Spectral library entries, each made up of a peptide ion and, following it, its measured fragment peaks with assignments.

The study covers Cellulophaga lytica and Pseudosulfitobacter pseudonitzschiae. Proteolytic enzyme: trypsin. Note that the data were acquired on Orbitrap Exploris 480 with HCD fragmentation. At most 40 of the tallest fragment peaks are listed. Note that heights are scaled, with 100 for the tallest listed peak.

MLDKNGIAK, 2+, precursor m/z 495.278
[
104.053(10) "imm M"
110.071(5)
129.102(100) "y1-H2O+"
130.087(8) "y1-NH3+"
136.076(35)
147.113(19) "y1+"
172.115(5)
175.119(9)
217.137(20) "a2+"
218.150(18) "y2+"
223.108(63)
235.145(5)
242.186(5)
251.103(17)
300.157(6)
370.209(18)
390.249(9)
429.751(16) "y8++"
437.754(12)
438.265(36)
451.740(7)
486.255(4)
489.315(11)
502.303(5) "y5+"
520.309(7)
576.346(45)
592.308(5)
607.342(23)
630.394(5) "y6+"
705.383(9)
706.409(20)
728.426(6)
738.370(6)
739.410(71)
745.418(30) "y7+"
746.414(39)
747.415(62)
805.483(6)
858.507(8) "y8+"
875.508(15)
]
Reliability: confident, 99%

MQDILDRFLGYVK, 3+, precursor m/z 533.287
[
104.053(100) "imm M"
129.102(27) "y1-H2O+"
130.086(26) "y1-NH3+"
136.076(31) "imm Y"
147.113(42) "y1+"
149.074(29)
201.123(12) "int DI-CO"
229.118(8) "int DI"
243.080(11) "b2-NH3+"
244.093(9) "int QD"
246.181(20) "y2+"
260.107(16) "b2+"
375.132(8) "b3+"
441.765(8) "y7++"
466.265(13) "y4+"
483.600(8)
499.275(9) "y8++"
521.607(7)
521.937(8)
555.820(20) "y9++"
569.275(8)
610.799(10)
612.361(28) "y10++"
654.358(9)
668.315(26)
669.875(99) "y11++"
682.355(9)
724.889(12)
725.392(57) "y12-NH3++"
726.406(9)
733.905(52) "y12++"
805.386(8)
930.507(17)
1041.541(10)
1093.569(27)
1110.624(9) "y9+"
1164.646(9)
1192.639(14)
1204.600(11)
1221.634(10)
]
Reliability: confident, 99%

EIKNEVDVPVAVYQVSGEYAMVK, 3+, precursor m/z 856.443
[
120.081(22)
129.102(15) "y1-H2O+"
136.076(43) "imm Y"
147.113(18) "y1+"
169.133(17) "int VP-CO"
197.128(17) "int VP"
228.135(17) "int QV"
268.166(34) "int PVA"
292.129(28) "int YQ"
367.234(16) "int VPVA"
377.221(13) "y3+"
512.770(24) "b9++"
548.768(25)
562.305(15) "b10++"
597.823(30) "b11++"
598.309(28)
611.324(14) "y5+"
658.360(14) "int PVAVYQ"
662.823(23)
685.354(20)
698.342(14)
726.857(15)
797.387(42) "y7+"
828.410(21) "b7+"
875.501(24)
884.420(100) "y8+"
909.469(28) "b8-H2O+"
910.461(14) "b8-NH3+"
927.481(59) "b8+"
967.490(15)
983.488(68) "y9+"
997.434(17)
1094.521(19) "y10-NH3+"
1096.532(29)
1111.546(35) "y10+"
1194.641(26) "b11+"
1195.615(24)
1224.560(20)
1274.609(48) "y11+"
1293.704(19) "b12+"
]
Reliability: confident, 99%

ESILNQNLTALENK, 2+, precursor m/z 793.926
[
120.081(24)
129.102(30) "y1-H2O+"
147.113(10) "y1+"
189.087(10) "a2+"
199.072(26) "b2-H2O+"
217.082(29) "b2+"
228.135(11) "int LN"
243.109(9) "int NQ"
261.156(33) "y2+"
284.161(8)
294.145(10)
300.120(11)
312.156(62) "b3-H2O+"
330.166(38) "b3+"
372.189(21) "y3-H2O+"
390.198(27) "y3+"
397.247(11)
425.241(8) "b4-H2O+"
503.283(31) "y4+"
574.321(37) "y5+"
667.343(10) "b6-H2O+"
675.368(54) "y6+"
708.329(14)
788.452(27) "y7+"
809.383(9)
899.462(12)
899.959(38)
902.496(56) "y8+"
957.471(14)
1013.528(23) "b9+"
1030.555(40) "y9+"
1031.535(15)
1067.526(8)
1127.570(21) "y10-NH3+"
1144.597(100) "y10+"
1155.559(9)
1240.650(10) "y11-NH3+"
1257.682(48) "y11+"
1331.628(10)
1402.665(11)
]
Reliability: confident, 99%